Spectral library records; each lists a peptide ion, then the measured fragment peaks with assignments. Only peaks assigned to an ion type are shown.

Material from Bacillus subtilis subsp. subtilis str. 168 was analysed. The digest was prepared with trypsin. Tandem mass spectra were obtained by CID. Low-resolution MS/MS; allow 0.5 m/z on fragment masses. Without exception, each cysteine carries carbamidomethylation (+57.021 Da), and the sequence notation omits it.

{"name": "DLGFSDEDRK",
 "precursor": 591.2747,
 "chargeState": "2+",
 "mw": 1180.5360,
 "x": [201.1, 229.0, 286.1, 303.2, 405.3, 418.2, 433.2, 448.8, 477.3, 533.9, 547.3, 548.3, 582.2, 617.2, 635.2, 662.4, 749.4, 750.5, 879.3, 880.3, 896.5, 897.5, 953.5, 954.5],
 "intensity": [131, 88, 144, 186, 59, 84, 63, 134, 634, 999, 206, 43, 642, 43, 22, 121, 622, 130, 128, 32, 102, 40, 256, 55],
 "label": ["a2", "b2", "b3", "y2", "a4", "y3", "b4", "y7^2", "y8^2", "y9^2", "y4", "y4 isotope", "prec-18^2", "b6-18", "b6", "y5", "y6", "y6 isotope", "b8", "b8 isotope", "y7", "y7 isotope", "y8", "y8 isotope"]}
ID confidence: 99%

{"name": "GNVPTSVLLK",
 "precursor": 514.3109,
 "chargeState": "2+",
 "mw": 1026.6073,
 "x": [155.0, 172.1, 271.1, 379.3, 428.8, 660.5, 757.5, 758.4, 856.6, 881.5],
 "intensity": [24, 111, 170, 73, 63, 20, 999, 13, 55, 19],
 "label": ["b2-17", "b2", "b3", "y7^2", "y8^2", "y6", "y7", "y7 isotope", "y8", "b9"]}
ID confidence: 99%

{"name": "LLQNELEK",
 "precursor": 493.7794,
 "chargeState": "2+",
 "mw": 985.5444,
 "x": [199.2, 227.2, 276.2, 355.3, 380.7, 389.2, 484.5, 581.4, 598.4, 632.6, 694.6, 711.5, 743.5, 760.5, 761.4, 822.6, 840.7, 873.7, 874.6],
 "intensity": [333, 189, 39, 51, 136, 44, 377, 24, 23, 241, 23, 32, 87, 999, 12, 22, 37, 64, 17],
 "label": ["a2", "b2", "y2", "b3", "y6^2", "y3", "prec-18^2", "b5-17", "b5", "y5", "b6-17", "b6", "y6-17", "y6", "y6 isotope", "b7-18", "b7", "y7", "y7 isotope"]}
ID confidence: 99%

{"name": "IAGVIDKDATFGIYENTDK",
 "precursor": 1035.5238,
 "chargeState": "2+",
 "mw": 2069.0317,
 "x": [341.3, 454.2, 477.2, 569.4, 588.4, 606.4, 697.5, 751.7, 769.4, 770.3, 794.5, 809.2, 812.5, 813.7, 865.7, 882.5, 883.5, 915.4, 922.5, 939.4, 940.6, 943.7, 979.1, 984.5, 1026.6, 1086.7, 1113.7, 1131.8, 1187.6, 1188.6, 1241.7, 1258.7, 1259.7, 1283.9, 1301.8, 1373.8, 1374.8, 1465.0, 1466.0, 1501.8, 1502.9, 1593.8, 1594.9, 1599.9, 1616.8, 1617.8, 1730.0, 1730.9],
 "intensity": [144, 95, 258, 120, 95, 268, 160, 300, 984, 140, 292, 95, 384, 131, 180, 115, 376, 473, 104, 999, 165, 386, 104, 301, 158, 886, 158, 270, 792, 227, 97, 561, 276, 152, 736, 750, 292, 324, 140, 595, 210, 218, 107, 91, 773, 230, 309, 192],
 "label": ["b4", "b5", "y4", "b6", "y5-18", "y5", "b7", "y13^2", "y6", "y6 isotope", "b8-18", "y14^2", "b8", "b8 isotope", "b9-18 or y15^2", "y7", "b9", "y16^2", "y8-17", "y8", "y8 isotope", "y17^2", "y18^2", "b10", "prec-18^2", "y9", "b11-18", "b11", "y10", "y10 isotope", "y11-17", "y11", "y11 isotope", "b13-18", "b13", "y12", "y12 isotope", "b14", "b14 isotope", "y13", "y13 isotope", "b15", "b15 isotope", "y14-17", "y14", "y14 isotope", "y15", "y15 isotope"]}
ID confidence: 99%